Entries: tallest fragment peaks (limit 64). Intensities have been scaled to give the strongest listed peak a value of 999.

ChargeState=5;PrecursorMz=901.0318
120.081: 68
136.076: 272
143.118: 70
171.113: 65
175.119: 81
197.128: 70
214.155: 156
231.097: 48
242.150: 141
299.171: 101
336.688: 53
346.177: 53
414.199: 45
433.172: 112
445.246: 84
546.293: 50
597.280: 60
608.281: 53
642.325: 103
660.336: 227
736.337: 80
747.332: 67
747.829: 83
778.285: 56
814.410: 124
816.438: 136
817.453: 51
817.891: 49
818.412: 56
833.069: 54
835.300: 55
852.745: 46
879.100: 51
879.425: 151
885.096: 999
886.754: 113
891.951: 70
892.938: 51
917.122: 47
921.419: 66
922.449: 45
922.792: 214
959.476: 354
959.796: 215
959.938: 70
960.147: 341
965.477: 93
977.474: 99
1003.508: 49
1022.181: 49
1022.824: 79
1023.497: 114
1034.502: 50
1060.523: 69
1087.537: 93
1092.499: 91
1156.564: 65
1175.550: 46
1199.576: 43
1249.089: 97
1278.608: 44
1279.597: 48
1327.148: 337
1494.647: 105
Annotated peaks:
885.096: y23(3+)
959.476: y16(2+)
1327.148: y23(2+)
136.076: immonium Y
660.336: b6
922.792: y24(3+)
214.155: int. IQ-CO
242.150: int. IQ
814.410: b8
1023.497: y17(2+)
433.172: int. PGYD
1494.647: b14
642.325: b6-H2O
299.171: int. GIQ
977.474: b9
965.477: y25(3+)
1087.537: y18(2+)
1092.499: b10
445.246: b4
175.119: y1
1060.523: y28(3+)
120.081: immonium F
171.113: a2
336.688: y5(2+)
346.177: b3
608.281: int. PGTSHQ
546.293: b5
817.891: y13(2+)
1022.181: y27(3+)
231.097: int. TE
852.745: y22(3+)
1175.550: y31(3+)
414.199: int. N(deam)GIQ
1278.608: y22(2+)
1199.576: y20(2+)
Proposed peptide: TPFVTNPGYDTEN(deam)GIQLPGTSHQQPSVGQQMIFEEHGFRR (medium, 70%); TPFVTNPGYDTENGIQLPGTSHQQPSVGQQMIFEEHGFRR isolated at M+1 (very low, 10%); TPFVTNPGYDTENGIQ(deam)LPGTSHQQPSVGQQMIFEEHGFRR (very low, 5%)

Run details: Single run from the rat cardiomyoblast cell line H9c2, labelled GA. The sample: strain: H9c2. Digestion protease: trypsin. MS/MS fragmentation: HCD.